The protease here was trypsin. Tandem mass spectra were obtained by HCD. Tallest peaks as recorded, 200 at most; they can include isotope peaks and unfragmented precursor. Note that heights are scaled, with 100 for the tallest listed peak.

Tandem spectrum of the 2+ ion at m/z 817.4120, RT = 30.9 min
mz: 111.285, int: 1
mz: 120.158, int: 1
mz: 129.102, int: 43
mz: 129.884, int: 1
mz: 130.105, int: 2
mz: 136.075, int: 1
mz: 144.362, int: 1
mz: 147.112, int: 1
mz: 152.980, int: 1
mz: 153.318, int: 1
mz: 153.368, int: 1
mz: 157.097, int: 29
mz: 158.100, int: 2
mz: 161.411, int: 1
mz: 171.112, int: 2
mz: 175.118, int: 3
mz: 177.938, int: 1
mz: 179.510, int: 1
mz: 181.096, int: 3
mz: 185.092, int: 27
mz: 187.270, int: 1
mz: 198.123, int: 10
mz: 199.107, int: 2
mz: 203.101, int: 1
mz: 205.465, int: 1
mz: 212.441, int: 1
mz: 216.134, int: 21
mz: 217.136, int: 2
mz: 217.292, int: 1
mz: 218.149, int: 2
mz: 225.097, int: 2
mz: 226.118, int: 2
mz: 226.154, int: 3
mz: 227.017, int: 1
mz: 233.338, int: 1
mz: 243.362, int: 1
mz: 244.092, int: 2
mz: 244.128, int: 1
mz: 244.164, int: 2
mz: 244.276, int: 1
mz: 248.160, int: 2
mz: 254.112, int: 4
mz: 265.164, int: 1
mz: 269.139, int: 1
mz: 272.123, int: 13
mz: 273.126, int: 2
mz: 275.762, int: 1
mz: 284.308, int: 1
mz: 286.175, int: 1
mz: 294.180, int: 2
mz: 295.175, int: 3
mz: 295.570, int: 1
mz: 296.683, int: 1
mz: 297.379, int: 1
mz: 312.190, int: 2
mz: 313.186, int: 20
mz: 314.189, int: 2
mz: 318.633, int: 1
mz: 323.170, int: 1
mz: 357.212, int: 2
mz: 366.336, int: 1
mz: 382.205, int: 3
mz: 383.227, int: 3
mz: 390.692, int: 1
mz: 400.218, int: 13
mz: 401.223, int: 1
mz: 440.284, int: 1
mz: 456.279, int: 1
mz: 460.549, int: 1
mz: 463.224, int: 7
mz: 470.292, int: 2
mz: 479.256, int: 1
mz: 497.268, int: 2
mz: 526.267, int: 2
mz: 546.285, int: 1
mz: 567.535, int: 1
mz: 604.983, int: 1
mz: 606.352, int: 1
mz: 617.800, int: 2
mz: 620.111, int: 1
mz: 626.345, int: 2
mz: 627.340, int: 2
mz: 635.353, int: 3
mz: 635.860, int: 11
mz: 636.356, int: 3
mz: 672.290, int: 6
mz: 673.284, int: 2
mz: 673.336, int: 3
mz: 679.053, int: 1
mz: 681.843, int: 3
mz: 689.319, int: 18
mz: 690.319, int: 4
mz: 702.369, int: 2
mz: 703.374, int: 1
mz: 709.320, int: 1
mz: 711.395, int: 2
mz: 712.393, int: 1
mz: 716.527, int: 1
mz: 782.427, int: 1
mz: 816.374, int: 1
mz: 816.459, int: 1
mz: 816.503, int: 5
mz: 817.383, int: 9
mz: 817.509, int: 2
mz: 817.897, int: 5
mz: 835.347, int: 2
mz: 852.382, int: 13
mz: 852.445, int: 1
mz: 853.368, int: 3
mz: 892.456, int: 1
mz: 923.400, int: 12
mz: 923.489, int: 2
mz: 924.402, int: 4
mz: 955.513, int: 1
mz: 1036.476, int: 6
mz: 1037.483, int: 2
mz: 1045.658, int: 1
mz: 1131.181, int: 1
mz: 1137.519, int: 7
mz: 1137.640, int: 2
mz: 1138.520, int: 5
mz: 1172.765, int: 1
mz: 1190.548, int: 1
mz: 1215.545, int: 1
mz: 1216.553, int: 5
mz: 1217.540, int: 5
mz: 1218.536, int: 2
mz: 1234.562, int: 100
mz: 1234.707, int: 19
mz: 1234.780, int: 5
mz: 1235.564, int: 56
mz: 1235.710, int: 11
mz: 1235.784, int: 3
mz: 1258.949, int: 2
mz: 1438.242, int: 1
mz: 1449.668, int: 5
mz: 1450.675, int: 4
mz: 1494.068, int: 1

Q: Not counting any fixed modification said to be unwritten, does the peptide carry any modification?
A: No, there is none to report.

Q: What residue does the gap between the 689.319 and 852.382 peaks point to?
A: The spacing comes out at 163.063. That corresponds to tyrosine (Y), residue mass 163.063.

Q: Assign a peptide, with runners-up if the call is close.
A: SPSKPTLAYPESNSR
Probability: 99%

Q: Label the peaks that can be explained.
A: 157.10 a2; 185.09 b2; 313.19 internal PSK; 689.32 y6; 852.38 y7; 272.12 b3; 400.22 b4; 463.22 y4; 672.29 y6-NH3; 254.11 b3-H2O; 690.32 y6+i; 383.23 internal PTLA; 382.21 b4-H2O; 673.34 y12-NH3^2; 681.84 y12^2; 295.18 internal PSK-H2O; 175.12 y1; 497.27 b5; 294.18 internal PTL-H2O; 617.80 y11^2; 158.10 a2+i; 711.40 b7; 273.13 b3+i; 314.19 internal PSK+i; 835.35 y7-NH3; 312.19 internal PTL; 244.13 a3; 782.43 b8; 136.08 imm(Y); 440.28 internal KPTL; 479.26 b5-H2O; 286.18 internal TLA; 712.39 b7+i; 401.22 b4+i

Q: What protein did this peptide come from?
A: Centrosomal protein of 57 kDa (CEP57, Q86XR8), residues 53 to 67.